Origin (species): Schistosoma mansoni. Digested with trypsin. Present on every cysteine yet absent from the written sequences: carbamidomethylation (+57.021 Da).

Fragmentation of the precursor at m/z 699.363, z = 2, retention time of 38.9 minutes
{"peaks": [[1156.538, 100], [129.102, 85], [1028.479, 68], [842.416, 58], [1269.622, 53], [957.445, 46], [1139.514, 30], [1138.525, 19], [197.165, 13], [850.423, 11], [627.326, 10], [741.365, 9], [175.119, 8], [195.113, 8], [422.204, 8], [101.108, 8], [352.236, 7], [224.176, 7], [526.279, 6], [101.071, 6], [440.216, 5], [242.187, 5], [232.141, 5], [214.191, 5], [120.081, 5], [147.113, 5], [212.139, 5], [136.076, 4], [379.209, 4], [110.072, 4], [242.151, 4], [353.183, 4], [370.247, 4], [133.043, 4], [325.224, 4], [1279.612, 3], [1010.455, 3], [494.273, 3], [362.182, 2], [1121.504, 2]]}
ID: KIQADTNTFFGR - 99%
Modified residues: none
Formula: C62H96N18O19
Theoretical neutral mass: 1396.7099 Da
Explained intensity: 73%
Observed mass: 1396.711 Da
Residues the ladder does not order: none
Assigned peaks: 1156.538 y10, 1028.479 y9, 842.416 y7, 1269.622 y11, 957.445 y8, 1139.514 y10-NH3, 1138.525 y10-H2O, 627.326 y5, 741.365 y6, 175.119 y1, 101.108 a1, 352.236 b3-H2O, 224.176 b2-H2O, 526.279 y4, 101.071 imm Q, 242.187 b2, 232.141 y2, 214.191 a2, 120.081 imm F, 379.209 y3, 242.151 IQ internal, 370.247 b3, 362.182 y3-NH3